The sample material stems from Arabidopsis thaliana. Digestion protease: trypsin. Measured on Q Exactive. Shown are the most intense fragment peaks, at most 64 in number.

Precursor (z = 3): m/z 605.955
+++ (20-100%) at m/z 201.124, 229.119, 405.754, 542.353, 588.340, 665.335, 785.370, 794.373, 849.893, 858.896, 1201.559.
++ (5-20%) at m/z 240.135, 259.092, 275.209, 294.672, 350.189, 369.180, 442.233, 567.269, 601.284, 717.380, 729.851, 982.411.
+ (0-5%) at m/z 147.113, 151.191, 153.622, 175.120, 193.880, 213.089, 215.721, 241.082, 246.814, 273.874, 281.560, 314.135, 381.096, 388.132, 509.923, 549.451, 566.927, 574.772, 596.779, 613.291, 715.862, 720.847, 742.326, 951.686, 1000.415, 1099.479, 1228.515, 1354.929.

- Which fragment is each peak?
  147.11: y(1)
201.12: a(2)
229.12: b(2)
241.08: int EE-18
259.09: int EE
275.21: y(2)
294.67: y(5)(2+)
314.14: int EPS
350.19: y(6)-18(2+)
442.23: int PSEK
588.34: y(5)
601.28: y(10)(2+)
665.34: y(11)(2+)
717.38: y(6)
720.85: y(12)-18(2+)
729.85: y(12)(2+)
785.37: y(13)-18(2+)
794.37: y(13)(2+)
849.89: y(14)-18(2+)
858.90: y(14)(2+)
1099.48: b(9)
1201.56: y(10)
1228.52: b(10)

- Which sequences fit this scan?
  #1 VEEEKPEEEEPSEKK: confident, 99%

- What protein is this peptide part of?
  Probable nucleolar protein 5-2 (NOP5-2, Q9MAB3), residues 466 to 480; the same sequence is also encoded elsewhere (other genes: 1).